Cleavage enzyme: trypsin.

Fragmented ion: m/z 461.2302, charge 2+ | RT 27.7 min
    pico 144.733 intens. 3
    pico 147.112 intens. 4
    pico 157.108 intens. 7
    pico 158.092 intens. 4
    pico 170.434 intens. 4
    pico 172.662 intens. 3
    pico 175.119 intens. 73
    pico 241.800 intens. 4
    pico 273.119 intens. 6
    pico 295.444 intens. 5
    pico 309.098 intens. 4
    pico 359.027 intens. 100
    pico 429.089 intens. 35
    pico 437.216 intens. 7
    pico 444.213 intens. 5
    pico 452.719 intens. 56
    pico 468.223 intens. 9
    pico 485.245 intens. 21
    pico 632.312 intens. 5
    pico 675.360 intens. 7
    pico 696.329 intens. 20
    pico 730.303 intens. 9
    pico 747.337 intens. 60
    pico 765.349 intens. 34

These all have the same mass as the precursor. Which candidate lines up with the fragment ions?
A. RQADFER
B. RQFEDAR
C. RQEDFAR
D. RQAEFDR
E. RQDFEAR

Answer: D (RQAEFDR). The matched b and y ions number 3 for A, 3 for B, 3 for C, 6 for D and 3 for E.

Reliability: 0.98
Fragment matches: 175.119: y1, 747.337: b6, 452.719: precursor-17^2, 765.349: y6, 485.245: b4, 730.303: b6-17, 468.223: b4-17, 157.108: y1-18, 437.216: y3, 273.119: y2-17, 632.312: b5, 158.092: y1-17